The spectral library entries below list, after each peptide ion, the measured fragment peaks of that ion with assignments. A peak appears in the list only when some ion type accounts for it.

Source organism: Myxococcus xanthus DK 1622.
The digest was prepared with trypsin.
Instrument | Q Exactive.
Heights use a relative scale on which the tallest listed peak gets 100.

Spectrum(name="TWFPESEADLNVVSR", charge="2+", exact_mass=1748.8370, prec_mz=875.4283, Mz=[159.092, 175.119, 199.108, 227.102, 228.135, 245.128, 260.139, 262.150, 288.134, 314.136, 361.221, 435.203, 574.332, 649.320, 658.330, 687.411, 731.862, 802.440, 873.482, 1002.520, 1089.553, 1218.595, 1315.648, 1462.722], int=[5, 13, 9, 16, 3, 4, 49, 9, 100, 3, 7, 5, 4, 4, 31, 16, 15, 12, 19, 11, 30, 15, 94, 12], label=["imm W", "y1", "int(PE-CO)", "int(PE)", "int(LN)", "y2-NH3", "a2", "y2", "b2", "int(PES)", "y3", "b3", "y5", "y12-H2O(2+)", "y12(2+)", "y6", "y13(2+)", "y7", "y8", "y9", "y10", "y11", "y12", "y13"])
Posterior probability: 0.99

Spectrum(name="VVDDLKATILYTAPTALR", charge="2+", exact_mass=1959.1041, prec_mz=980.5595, Mz=[136.076, 169.097, 171.149, 175.119, 199.144, 201.124, 229.118, 242.187, 314.172, 330.129, 344.144, 429.198, 443.214, 472.243, 514.288, 540.315, 542.282, 557.341, 628.377, 670.380, 709.922, 710.423, 723.404, 729.426, 741.412, 766.468, 824.448, 842.463, 881.494, 892.488, 931.024, 937.542, 955.547, 971.562, 1005.575, 1068.630, 1118.657, 1219.705, 1272.732, 1273.733, 1290.741, 1418.833, 1761.985], int=[5, 2, 20, 23, 26, 7, 4, 9, 9, 14, 11, 58, 35, 5, 22, 6, 24, 28, 22, 8, 14, 14, 13, 34, 31, 9, 10, 12, 4, 53, 5, 9, 8, 7, 76, 6, 35, 78, 4, 4, 100, 32, 5], label=["imm Y", "int(AP)", "a2", "y1", "b2", "int(DL-CO)", "int(DL)", "int(LK)", "b3", "int(VDD)", "int(DDL)", "b4", "int(VDDL)", "int(DDLK)", "a5", "y5-NH3", "b5", "y5", "y6", "b6", "y13(2+)", "y13(2+) iso1", "b7-H2O", "y7", "b7", "y14(2+)", "b8-H2O", "b8", "y16(2+)", "y8", "y17(2+)", "b9-H2O", "b9", "parent-H2O(2+)", "y9", "b10", "y10", "y11", "y12-H2O", "y12-H2O iso1", "y12", "y13", "y16"])
Posterior probability: 0.99

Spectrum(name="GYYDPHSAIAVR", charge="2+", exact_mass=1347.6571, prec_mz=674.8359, Mz=[110.072, 136.076, 143.118, 158.093, 171.113, 175.119, 193.097, 207.123, 221.092, 235.119, 274.187, 279.098, 322.152, 345.225, 368.215, 377.222, 384.154, 416.742, 425.748, 458.308, 483.262, 499.181, 564.793, 616.377, 753.437, 833.469, 850.489, 965.520, 1004.440], int=[23, 100, 16, 4, 9, 41, 69, 9, 28, 38, 11, 16, 3, 10, 8, 43, 8, 23, 79, 9, 4, 3, 8, 59, 20, 3, 99, 16, 4], label=["imm H", "imm Y", "int(AV-CO)", "y1-NH3", "int(AV)", "y1", "a2", "int(PH-CO)", "b2", "int(PH)", "y2", "int(YD)", "int(PHS)", "y3", "y7-H2O(2+)", "y7(2+)", "b3", "y8-H2O(2+)", "y8(2+)", "y4", "y9(2+)", "b4", "y10(2+)", "y6", "y7", "y8-NH3", "y8", "y9", "b9"])
Posterior probability: 0.99

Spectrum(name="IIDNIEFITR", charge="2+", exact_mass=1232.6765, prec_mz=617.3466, Mz=[86.097, 87.056, 88.040, 102.055, 120.081, 175.119, 199.181, 201.123, 227.175, 229.118, 230.077, 276.167, 342.203, 389.251, 438.237, 456.246, 536.319, 665.362, 778.452, 892.489, 990.498, 1007.515, 1120.592], int=[100, 8, 3, 5, 18, 11, 40, 5, 10, 3, 3, 4, 3, 3, 4, 3, 8, 17, 4, 10, 3, 36, 6], label=["imm L/I", "imm N", "imm D", "imm E", "imm F", "y1", "a2", "int(ID-CO)", "b2", "int(ID)", "int(DN)", "y2", "b3", "y3", "b4-H2O", "b4", "y4", "y5", "y6", "y7", "y8-NH3", "y8", "y9"])
Posterior probability: 0.99

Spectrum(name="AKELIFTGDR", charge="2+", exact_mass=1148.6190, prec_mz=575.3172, Mz=[84.045, 84.081, 86.097, 88.040, 102.055, 120.081, 175.119, 183.113, 200.139, 311.171, 329.182, 347.167, 442.265, 448.215, 539.796, 555.348, 566.312, 595.283, 708.368, 821.450, 932.478, 950.494], int=[8, 67, 80, 7, 13, 45, 63, 15, 56, 17, 35, 10, 13, 20, 14, 7, 8, 83, 71, 68, 10, 100], label=["imm E-H2O", "imm K-NH3", "imm L/I", "imm D", "imm E", "imm F", "y1", "b2-NH3", "b2", "b3-H2O", "b3", "y3", "b4", "y4", "y9(2+)", "b5", "parent-H2O(2+)", "y5", "y6", "y7", "y8-H2O", "y8"])
Posterior probability: 0.99